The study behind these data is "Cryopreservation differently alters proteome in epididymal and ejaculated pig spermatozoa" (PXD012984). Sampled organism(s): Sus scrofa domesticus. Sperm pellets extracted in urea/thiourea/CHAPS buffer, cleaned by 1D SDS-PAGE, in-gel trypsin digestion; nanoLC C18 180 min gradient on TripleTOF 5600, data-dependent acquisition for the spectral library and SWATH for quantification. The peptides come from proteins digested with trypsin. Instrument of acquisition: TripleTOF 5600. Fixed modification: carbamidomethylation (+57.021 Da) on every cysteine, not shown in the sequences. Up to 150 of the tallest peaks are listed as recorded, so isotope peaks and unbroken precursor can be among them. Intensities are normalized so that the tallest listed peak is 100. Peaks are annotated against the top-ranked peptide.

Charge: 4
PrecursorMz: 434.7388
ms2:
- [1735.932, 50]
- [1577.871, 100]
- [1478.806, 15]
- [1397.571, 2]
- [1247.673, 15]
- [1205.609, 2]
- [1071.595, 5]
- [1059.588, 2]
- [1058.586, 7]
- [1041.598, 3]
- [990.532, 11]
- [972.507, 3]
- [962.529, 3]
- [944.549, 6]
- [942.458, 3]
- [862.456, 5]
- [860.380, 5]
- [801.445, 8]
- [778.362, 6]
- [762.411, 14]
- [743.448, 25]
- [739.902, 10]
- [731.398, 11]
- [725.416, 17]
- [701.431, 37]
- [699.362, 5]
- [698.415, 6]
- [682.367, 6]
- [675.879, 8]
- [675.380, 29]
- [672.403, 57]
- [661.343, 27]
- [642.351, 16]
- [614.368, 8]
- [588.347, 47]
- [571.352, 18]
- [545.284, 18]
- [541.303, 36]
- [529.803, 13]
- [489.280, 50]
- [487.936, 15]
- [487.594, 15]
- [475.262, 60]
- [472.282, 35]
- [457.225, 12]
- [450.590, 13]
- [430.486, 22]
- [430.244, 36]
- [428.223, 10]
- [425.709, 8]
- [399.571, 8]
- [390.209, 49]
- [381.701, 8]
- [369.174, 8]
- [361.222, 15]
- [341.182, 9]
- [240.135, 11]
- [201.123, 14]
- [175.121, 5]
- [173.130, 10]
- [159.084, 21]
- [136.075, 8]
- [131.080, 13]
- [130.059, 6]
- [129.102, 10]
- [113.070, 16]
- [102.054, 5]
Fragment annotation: y13 (1577.871) | p (1735.932) | y4 (489.280) | y3 (390.209) | y5 (588.347) | y6 (701.431) | p-H2O(4+) (430.244) | y11(2+) (675.380) | p-NH3(4+) (430.486) | b13(3+) (487.594) | b11 (1247.673) | y12 (1478.806) | int(TV) (201.123) | a2 (131.080) | y9(2+) (529.803) | y11(3+) (450.590) | b3-H2O (240.135) | y12-NH3(2+) (731.398) | int(TV-CO) (173.130) | y12(2+) (739.902) | y11(2+) iso1 (675.879) | imm(Y) (136.075) | b4-H2O (369.174) | y9 (1058.586) | y8 (944.549) | imm(E) (102.054) | y1 (175.121) | y9 iso1 (1059.588)
Possible sequences:
1) GTVEYKNDKLVVNTR (confident)
PTMs: none; Chemical formula: C75H126N22O25; Monoisotopic mass: 1734.9264 Da; Intensity explained: 53%; Backbone bonds with an ion: 11 of 14; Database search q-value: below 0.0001; Organism: Sus scrofa; Neutral mass: 1734.926 Da; Order not fixed by the main ion series: G1-T2, Y5-K6, D8-K9